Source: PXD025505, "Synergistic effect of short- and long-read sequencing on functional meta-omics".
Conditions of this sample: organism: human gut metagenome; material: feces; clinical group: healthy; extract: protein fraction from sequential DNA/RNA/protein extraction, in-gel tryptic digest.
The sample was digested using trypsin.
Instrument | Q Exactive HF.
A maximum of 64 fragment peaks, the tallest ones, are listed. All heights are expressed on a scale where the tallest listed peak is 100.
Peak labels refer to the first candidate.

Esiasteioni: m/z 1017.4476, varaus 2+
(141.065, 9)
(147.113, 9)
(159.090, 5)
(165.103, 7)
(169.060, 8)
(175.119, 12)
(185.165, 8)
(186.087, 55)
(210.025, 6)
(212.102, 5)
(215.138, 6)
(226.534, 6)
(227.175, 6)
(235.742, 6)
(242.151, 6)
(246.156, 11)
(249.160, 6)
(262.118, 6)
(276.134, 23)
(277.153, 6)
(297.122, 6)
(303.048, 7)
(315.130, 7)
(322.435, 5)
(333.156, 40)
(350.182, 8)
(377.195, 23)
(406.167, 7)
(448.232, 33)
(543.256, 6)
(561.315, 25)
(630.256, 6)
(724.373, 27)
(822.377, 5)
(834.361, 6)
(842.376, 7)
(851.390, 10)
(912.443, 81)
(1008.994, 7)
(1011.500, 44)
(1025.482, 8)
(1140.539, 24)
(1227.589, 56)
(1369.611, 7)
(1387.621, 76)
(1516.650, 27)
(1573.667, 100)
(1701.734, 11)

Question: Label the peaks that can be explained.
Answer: 175.119 y1, 246.156 y2, 377.195 y3, 448.232 y4, 561.315 y5, 724.373 y6, 912.443 y8, 1011.500 y9, 1140.539 y10, 1227.589 y11, 1387.621 y12, 1516.650 y13, 1573.667 y14, 1701.734 y15, 186.087 b2, 333.156 b3, 1369.611 y12-H2O, 842.376 y15-H2O 2+, 169.060 b2-NH3, 630.256 b6-NH3, 249.160 int YL-CO, 262.118 int NF, 276.134 int FQ, 277.153 int YL, 315.130 int QGE

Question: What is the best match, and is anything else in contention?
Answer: ANFQGEC[Carbamidomethyl]SEVGMYLAMAR
Probability correct: 99%
Could also be: none in contention

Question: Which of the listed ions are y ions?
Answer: y1, y2, y3, y4, y5, y6, y8, y9, y10, y11, y12, y13, y14 and y15.

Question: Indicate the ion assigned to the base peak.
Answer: The signal at m/z 1573.667 is annotated y14: the last 14 residues (GECSEVGMYLAMAR), charge 1+.

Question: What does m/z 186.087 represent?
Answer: You are looking at b2 at m/z 186.087, which corresponds to the first 2 residues (AN), charge 1+.